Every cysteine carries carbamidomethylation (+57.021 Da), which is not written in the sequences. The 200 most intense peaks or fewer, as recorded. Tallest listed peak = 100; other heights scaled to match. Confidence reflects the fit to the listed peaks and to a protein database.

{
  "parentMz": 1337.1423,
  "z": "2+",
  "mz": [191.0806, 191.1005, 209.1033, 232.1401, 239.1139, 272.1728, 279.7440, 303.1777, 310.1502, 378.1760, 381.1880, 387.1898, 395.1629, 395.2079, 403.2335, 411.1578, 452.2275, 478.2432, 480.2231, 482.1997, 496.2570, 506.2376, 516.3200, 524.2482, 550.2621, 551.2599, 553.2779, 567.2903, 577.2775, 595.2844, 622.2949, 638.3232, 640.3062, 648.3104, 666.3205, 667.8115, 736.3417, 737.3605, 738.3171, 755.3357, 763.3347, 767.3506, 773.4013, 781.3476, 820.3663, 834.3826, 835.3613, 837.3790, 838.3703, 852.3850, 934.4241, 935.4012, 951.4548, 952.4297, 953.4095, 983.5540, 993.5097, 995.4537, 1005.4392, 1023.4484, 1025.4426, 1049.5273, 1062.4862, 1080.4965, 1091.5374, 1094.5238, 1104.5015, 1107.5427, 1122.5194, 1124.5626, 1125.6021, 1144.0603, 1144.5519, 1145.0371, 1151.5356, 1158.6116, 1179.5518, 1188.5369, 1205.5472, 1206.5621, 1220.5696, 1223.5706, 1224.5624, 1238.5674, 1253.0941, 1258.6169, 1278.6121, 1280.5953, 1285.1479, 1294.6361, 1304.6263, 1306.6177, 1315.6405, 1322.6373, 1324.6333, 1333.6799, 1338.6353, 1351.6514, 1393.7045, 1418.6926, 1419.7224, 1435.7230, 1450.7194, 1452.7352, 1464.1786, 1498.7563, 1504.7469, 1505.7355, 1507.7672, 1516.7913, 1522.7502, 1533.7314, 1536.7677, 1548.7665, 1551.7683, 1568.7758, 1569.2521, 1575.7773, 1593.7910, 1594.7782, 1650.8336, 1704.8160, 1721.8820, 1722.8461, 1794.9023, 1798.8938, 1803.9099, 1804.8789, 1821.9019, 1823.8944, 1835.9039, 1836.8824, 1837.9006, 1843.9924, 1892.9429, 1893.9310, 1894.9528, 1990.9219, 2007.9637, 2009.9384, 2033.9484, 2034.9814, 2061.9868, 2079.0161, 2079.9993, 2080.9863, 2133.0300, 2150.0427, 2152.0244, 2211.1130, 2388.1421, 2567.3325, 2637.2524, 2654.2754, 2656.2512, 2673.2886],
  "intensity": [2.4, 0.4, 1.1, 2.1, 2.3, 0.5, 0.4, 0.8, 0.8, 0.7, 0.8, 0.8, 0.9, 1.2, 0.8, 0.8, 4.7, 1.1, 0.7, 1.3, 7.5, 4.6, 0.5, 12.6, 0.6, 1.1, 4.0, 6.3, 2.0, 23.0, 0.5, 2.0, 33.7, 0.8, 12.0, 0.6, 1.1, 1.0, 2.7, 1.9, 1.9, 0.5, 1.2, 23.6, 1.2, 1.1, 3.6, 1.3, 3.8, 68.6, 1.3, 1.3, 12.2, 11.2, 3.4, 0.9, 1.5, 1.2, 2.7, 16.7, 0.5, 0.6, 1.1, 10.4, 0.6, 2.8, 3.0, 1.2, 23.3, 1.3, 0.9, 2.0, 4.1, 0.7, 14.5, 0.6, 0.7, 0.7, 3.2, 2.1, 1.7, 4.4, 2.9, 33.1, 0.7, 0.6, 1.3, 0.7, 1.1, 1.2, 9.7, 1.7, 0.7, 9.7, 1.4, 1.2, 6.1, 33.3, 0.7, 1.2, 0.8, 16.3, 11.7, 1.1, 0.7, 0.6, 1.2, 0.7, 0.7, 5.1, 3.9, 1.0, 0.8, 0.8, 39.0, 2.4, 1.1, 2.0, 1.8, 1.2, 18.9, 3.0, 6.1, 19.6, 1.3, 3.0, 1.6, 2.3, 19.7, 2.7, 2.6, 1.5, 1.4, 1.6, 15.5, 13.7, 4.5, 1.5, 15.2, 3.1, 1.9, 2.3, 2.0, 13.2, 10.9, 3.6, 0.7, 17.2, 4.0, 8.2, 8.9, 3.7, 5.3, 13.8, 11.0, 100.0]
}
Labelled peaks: 232.1401 (y2 +GR) | 395.2079 (y3 +Y) | 452.2275 (y4 +G) | 553.2779 (y5 +T) | 640.3062 (y6 +S) | 755.3357 (y7 +D) | 852.3850 (y8 +P) | 951.4548 (y9 +V) | 1080.4965 (y10 +E) | 1151.5356 (y11 +A) | 1238.5674 (y12 +S) | 1351.6514 (y13 +L) | 1450.7194 (y14 +V) | 1551.7683 (y15 +T) | 1650.8336 (y16 +V) | 1721.8820 (y17 +A) | 1835.9039 (y18 +N) | 1892.9429 (y19 +G) | 2007.9637 (y20 +D) | 2079.0161 (y21 +A) | 2150.0427 (y22 +A) | 1144.0603 (y23++ +H) | 2388.1421 (y24 +T) | 1280.5953 (y26++ +GD) | 387.1898 (b4) | 524.2482 (b5 +H) | 595.2844 (b6 +A) | 666.3205 (b7 +A) | 781.3476 (b8 +D) | 838.3703 (b9 +G) | 1023.4484 (b11 +NA) | 1122.5194 (b12 +V) | 1223.5706 (b13 +T) | 1322.6373 (b14 +V) | 1435.7230 (b15 +L) | 1522.7502 (b16 +S) | 1593.7910 (b17 +A) | 1722.8461 (b18 +E) | 1821.9019 (b19 +V) | 378.1760 (y3-NH3) | 622.2949 (y6-H2O) | 834.3826 (y8-H2O) | 835.3613 (y8-NH3) | 934.4241 (y9-NH3) | 1062.4862 (y10-H2O) | 1220.5696 (y12-H2O) | 667.8115 (y13-NH3++) | 1990.9219 (y20-NH3) | 2061.9868 (y21-NH3) | 2133.0300 (y22-NH3) | 506.2376 (b5-H2O) | 577.2775 (b6-H2O) | 648.3104 (b7-H2O) | 763.3347 (b8-H2O) | 820.3663 (b9-H2O) | 1005.4392 (b11-H2O) | 1104.5015 (b12-H2O) | 1205.5472 (b13-H2O) | 1304.6263 (b14-H2O) | 1418.6926 (b15-NH3) | 1504.7469 (b16-H2O) | 1575.7773 (b17-H2O) | 1704.8160 (b18-H2O) | 1803.9099 (b19-H2O) | 1804.8789 (b19-NH3) | 567.2903 (a6) | 638.3232 (a7) | 995.4537 (a11) | 1094.5238 (a12) | 1294.6361 (a14) | 2673.2886 (parent) | 209.1033 (internal HA) | 239.1139 (internal TH) | 310.1502 (internal THA) | 381.1880 (internal THAA) | 1144.5519 (y23++ isotope) | 1893.9310 (y19 isotope)
Putative peptide: LGDTHAADGNAVTVLSAEVPDSTGYGR - confident
PTMs: none
Elemental formula: C112H177N33O43
Calculated mass: 2672.2678 Da
Bond coverage: 24 of 26
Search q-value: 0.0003
Protein match: Bifunctional protein GlmU (glmU, A0ABY3ZA39)
Precursor neutral mass: 2672.270 Da
Residues whose order the peaks leave open: G2-D3, G26-R27

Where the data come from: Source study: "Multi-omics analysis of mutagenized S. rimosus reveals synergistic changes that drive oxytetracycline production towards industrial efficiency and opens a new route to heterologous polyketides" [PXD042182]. Species sampled: Streptomyces rimosus subsp. rimosus. Sample details: material: cells. Peptides were generated by digestion with trypsin. Tandem mass spectra were obtained on Q Exactive HF. The software merged each recognised isotope cluster into one peak at charge 1.